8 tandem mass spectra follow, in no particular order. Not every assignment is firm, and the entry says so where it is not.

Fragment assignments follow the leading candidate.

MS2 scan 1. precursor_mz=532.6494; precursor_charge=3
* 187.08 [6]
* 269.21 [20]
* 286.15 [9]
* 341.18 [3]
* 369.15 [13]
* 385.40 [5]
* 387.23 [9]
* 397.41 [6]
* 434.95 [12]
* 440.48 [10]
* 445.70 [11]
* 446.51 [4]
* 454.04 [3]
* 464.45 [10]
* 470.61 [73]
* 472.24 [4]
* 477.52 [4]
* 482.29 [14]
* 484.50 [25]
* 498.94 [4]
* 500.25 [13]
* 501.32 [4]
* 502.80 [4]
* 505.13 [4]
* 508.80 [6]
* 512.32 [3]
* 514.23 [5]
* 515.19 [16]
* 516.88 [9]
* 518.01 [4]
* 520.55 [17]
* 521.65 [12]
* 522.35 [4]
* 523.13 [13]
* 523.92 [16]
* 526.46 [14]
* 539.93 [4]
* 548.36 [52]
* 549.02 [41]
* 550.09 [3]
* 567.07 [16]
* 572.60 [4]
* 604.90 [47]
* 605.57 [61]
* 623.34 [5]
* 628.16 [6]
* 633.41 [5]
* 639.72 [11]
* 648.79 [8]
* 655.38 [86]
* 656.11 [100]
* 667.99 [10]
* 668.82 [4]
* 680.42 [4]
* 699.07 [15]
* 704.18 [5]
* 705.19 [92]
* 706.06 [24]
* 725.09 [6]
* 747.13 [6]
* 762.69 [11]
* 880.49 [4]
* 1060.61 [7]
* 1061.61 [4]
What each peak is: 385.40 = y(6)²⁺ | 434.95 = y(7)²⁺ +V | 484.50 = y(8)²⁺ +V | 548.36 = y(9)²⁺ +Q | 604.90 = y(10)²⁺ +L | 655.38 = y(11)²⁺ +T | 705.19 = y(12)²⁺ +V | 470.61 = y(12)³⁺ | 762.69 = y(13)²⁺ +D | 187.08 = b(2) +AD | 286.15 = b(3) +V | 387.23 = b(4) +T | 500.25 = b(5) +L | 628.16 = b(6) +Q | 369.15 = b(4)-H2O | 482.29 = b(5)-H2O | 526.46 = prec-H2O³⁺ | 501.32 = b(5) M+1
Interpretation: ADVTLQVVPVLERR via the M+1 peak - 0.99

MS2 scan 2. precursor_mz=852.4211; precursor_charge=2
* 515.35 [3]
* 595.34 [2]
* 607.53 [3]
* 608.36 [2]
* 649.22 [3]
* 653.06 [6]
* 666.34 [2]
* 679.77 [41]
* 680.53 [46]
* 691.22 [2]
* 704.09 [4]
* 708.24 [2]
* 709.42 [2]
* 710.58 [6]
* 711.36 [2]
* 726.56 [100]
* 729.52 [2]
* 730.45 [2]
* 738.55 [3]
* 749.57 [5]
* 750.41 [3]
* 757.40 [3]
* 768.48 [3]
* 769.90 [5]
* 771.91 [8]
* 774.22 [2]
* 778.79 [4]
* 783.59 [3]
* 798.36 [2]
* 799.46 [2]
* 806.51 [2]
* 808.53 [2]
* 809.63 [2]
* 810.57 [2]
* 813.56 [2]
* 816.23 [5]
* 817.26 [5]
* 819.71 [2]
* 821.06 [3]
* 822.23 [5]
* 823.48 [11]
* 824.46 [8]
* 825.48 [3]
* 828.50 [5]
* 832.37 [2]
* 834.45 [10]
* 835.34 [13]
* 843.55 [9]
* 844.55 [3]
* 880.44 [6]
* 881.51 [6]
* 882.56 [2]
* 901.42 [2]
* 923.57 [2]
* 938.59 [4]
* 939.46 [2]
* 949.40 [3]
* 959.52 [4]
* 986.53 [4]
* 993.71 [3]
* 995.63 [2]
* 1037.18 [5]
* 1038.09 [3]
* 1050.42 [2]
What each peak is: 607.53 = y(4) | 823.48 = y(6) +SE | 595.34 = b(5) | 880.44 = b(8) +LGD | 680.53 = a(6) | 824.46 = y(6) M+1
Interpretation: HMNLVLGDSEEFRR via the M+1 peak - 0.65

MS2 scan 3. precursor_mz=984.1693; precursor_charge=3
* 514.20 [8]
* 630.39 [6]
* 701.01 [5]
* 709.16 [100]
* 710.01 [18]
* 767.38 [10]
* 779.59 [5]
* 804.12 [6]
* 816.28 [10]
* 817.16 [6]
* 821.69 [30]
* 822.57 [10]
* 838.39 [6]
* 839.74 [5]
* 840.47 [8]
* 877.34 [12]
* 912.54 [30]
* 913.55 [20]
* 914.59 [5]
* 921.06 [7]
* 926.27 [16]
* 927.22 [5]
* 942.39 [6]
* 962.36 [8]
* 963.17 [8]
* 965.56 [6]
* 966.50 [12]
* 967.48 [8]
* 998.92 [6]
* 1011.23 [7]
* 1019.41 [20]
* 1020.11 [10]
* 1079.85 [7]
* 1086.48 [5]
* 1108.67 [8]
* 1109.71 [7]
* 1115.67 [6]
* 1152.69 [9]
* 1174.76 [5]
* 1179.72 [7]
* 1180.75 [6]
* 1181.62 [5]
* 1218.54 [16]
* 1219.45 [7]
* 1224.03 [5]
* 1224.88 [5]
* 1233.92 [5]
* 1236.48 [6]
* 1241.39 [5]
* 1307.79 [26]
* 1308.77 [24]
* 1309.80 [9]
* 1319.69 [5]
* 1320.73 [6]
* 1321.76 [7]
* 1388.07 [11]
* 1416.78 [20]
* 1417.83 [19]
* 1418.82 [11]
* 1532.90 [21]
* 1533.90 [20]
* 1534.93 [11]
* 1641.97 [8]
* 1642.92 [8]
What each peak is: 630.39 = y(5) | 838.39 = y(7) +AH | 966.50 = y(8) +Q | 1319.69 = y(11) +PQQ | 1416.78 = y(12) +P | 709.16 = y(12)²⁺ | 1641.97 = y(14) +PQ | 821.69 = y(14)²⁺ | 921.06 = y(16)²⁺ +AQ | 1019.41 = y(18)²⁺ +PV | 1218.54 = y(22)²⁺ | 514.20 = b(4) | 912.54 = b(8) | 1108.67 = b(10) +PV | 1179.72 = b(11) +A | 1307.79 = b(12) +Q | 1532.90 = b(14) +PQ | 1388.07 = b(25)²⁺ or y(25)-H2O²⁺ | 913.55 = b(8) M+1 | 967.48 = y(8) M+1 | 1109.71 = b(10) M+1 | 1180.75 = b(11) M+1 | 1308.77 = b(12) M+1 | 1417.83 = y(12) M+1 | 1533.90 = b(14) M+1 | 1642.92 = y(14) M+1
Interpretation: RLEDAQAQPVAQPQPPQQQAHQQQAR via the M+2 peak - 0.95

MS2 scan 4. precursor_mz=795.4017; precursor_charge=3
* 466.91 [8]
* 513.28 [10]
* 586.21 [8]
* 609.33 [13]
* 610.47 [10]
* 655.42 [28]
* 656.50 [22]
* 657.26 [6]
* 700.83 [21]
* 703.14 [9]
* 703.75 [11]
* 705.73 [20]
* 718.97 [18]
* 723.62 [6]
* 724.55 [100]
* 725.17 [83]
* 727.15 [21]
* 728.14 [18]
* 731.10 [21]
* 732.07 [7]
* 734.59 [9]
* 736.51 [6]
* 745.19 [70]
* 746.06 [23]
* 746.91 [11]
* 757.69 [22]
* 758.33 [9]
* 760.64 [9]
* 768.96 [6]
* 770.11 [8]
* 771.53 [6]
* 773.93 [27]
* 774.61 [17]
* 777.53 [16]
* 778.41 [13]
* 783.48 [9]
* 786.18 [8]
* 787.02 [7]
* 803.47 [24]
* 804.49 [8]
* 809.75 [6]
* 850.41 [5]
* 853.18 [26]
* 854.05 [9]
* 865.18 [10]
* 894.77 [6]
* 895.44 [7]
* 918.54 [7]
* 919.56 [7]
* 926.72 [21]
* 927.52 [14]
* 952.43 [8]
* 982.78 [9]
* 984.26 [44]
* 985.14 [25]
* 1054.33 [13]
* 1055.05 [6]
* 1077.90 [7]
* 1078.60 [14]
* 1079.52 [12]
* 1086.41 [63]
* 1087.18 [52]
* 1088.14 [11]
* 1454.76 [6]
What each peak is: 655.42 = y(6) | 783.48 = y(7) +K | 745.19 = y(14)²⁺ | 809.75 = y(15)²⁺ +E | 853.18 = y(16)²⁺ +S | 926.72 = y(17)²⁺ +M(ox) | 984.26 = y(18)²⁺ +D | 705.73 = y(19)³⁺ +F | 1086.41 = y(20)²⁺ +G | 724.55 = y(20)³⁺ | 757.69 = y(21)³⁺ +V | 895.44 = b(8) | 865.18 = b(16)²⁺
Interpretation: LVGFDM(ox)SEPTAHNQGKPQAIAR via the M+1 peak - 0.90

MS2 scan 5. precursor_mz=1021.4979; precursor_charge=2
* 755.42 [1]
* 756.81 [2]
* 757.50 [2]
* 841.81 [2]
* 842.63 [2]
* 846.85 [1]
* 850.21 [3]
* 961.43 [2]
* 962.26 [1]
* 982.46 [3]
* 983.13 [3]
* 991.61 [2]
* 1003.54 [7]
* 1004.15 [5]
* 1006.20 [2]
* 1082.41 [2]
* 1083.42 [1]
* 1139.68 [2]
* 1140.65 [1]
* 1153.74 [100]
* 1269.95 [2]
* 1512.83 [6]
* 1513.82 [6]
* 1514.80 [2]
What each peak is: 1512.83 = y(16) | 850.21 = y(17)²⁺ +W | 1513.82 = y(16) M+1
Interpretation: LGTAWPFEGGAQAGQSGPGPR via the M+1 peak - 0.90

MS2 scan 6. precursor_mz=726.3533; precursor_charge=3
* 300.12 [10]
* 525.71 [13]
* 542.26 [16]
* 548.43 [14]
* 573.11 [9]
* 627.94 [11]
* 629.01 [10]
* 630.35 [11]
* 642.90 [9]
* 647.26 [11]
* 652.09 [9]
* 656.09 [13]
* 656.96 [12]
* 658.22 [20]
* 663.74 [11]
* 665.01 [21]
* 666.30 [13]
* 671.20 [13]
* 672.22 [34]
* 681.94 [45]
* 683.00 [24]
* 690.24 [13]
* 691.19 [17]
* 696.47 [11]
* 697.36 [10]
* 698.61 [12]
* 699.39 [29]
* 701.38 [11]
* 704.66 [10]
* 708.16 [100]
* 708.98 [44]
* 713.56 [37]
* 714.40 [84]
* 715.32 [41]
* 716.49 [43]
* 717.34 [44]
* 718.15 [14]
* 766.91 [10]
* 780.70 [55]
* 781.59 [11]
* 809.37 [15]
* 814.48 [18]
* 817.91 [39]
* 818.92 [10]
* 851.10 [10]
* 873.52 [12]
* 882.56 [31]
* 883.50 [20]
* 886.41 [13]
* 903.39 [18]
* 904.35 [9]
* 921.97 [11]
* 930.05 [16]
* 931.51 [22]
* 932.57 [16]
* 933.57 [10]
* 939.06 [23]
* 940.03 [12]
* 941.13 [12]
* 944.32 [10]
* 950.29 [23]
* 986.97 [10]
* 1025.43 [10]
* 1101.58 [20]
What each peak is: 903.39 = y(8) | 681.94 = y(12)²⁺ | 817.91 = y(15)²⁺ +GNT | 882.56 = y(16)²⁺ +E | 939.06 = y(17)²⁺ +L | 300.12 = b(3) +SVL | 542.26 = b(5) +LE | 713.56 = b(7) +GN | 814.48 = b(8) +T | 886.41 = y(8)-NH3 | 904.35 = y(8) M+1
Interpretation: SVLLEGNTPSQM(ox)STPNLDEK via the M+1 peak - 0.90

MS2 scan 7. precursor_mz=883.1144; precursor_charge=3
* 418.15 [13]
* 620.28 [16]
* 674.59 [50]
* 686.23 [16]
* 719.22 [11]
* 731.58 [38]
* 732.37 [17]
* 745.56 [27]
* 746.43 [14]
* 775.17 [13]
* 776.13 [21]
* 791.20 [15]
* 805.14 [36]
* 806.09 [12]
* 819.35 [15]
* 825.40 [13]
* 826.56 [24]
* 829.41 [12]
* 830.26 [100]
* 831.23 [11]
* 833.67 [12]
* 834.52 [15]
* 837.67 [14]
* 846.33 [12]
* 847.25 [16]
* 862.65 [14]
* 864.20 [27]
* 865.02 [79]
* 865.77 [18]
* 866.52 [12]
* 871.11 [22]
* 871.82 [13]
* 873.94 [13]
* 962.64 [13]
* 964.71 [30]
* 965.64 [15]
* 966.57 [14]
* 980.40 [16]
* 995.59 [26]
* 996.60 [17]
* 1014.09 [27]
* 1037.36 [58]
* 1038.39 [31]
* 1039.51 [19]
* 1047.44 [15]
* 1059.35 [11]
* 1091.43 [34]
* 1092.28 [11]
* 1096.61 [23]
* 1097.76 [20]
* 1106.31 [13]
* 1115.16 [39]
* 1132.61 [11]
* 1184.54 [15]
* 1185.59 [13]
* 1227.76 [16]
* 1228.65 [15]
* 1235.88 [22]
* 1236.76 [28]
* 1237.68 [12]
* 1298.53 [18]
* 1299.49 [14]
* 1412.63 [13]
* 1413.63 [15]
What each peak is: 418.15 = y(3) +QDR | 620.28 = y(5) +SD | 719.22 = y(6) +V | 980.40 = y(9) +GGF | 1037.36 = y(10) +G | 1184.54 = y(11) +F | 1298.53 = y(12) +N | 1412.63 = y(13) +N | 775.17 = y(14)²⁺ +H | 995.59 = b(9) | 1096.61 = b(10) +T | 674.59 = b(12)²⁺ +HN | 731.58 = b(13)²⁺ +N | 805.14 = b(14)²⁺ +F | 833.67 = b(15)²⁺ +G | 866.52 = y(7) or y(16)-H2O²⁺ | 996.60 = b(9) M+1 | 1038.39 = y(10) M+1 | 1097.76 = b(10) M+1 | 1185.59 = y(11) M+1 | 1299.49 = y(12) M+1
Interpretation: LVVRPSPFVTHNNFGGGFVSDQDR via the M+2 peak - 0.70; or LVVRPSPFVTHNN(deam)FGGGFVSDQDR via the M+1 peak - 0.15; or LVVRPSPFVTHN(deam)NFGGGFVSDQDR via the M+1 peak - 0.15

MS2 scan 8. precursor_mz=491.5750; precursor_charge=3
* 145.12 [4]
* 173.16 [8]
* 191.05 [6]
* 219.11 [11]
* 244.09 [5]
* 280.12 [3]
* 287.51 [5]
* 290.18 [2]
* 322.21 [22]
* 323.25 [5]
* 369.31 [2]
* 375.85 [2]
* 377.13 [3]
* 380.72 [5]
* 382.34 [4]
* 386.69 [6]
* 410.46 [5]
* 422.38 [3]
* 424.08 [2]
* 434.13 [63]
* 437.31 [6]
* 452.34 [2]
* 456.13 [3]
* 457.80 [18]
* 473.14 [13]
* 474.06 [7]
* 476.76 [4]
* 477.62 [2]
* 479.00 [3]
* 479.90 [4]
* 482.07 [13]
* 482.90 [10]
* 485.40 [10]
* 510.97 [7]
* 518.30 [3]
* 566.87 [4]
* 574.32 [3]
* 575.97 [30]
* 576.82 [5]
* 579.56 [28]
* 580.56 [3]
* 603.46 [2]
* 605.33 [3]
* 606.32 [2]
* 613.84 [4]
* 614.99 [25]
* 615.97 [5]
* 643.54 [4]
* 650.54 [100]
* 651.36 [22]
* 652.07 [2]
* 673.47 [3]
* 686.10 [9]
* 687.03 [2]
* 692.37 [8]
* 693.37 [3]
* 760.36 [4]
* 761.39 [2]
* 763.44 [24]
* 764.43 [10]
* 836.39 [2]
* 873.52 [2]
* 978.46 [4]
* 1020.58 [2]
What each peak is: 322.21 = y(2) +FR | 219.11 = y(3)²⁺ +D | 574.32 = y(4) +H | 760.36 = y(6) +GE | 873.52 = y(7) +I | 1020.58 = y(8) +F | 510.97 = y(8)²⁺ | 579.56 = y(9)²⁺ +H | 614.99 = y(10)²⁺ +A | 650.54 = y(11)²⁺ +A | 434.13 = y(11)³⁺ | 686.10 = y(12)²⁺ +A | 457.80 = y(12)³⁺ | 173.16 = b(2) +TA | 244.09 = b(3) +A | 452.34 = b(5) +AH | 518.30 = b(10)²⁺ | 575.97 = b(11)²⁺ +D | 145.12 = a(2) | 485.40 = prec-H2O³⁺ | 761.39 = y(6) M+1
Interpretation: TAAAHFIGEHDFR via the M+1 peak - 0.99

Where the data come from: The specimen is from Chlamydomonas reinhardtii. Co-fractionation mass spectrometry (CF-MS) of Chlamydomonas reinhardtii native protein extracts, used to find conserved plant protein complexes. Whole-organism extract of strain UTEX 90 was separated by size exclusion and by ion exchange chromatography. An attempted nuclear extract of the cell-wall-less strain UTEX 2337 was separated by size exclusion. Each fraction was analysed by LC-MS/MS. Protease used: trypsin. Fragment tolerance: 0.5 m/z.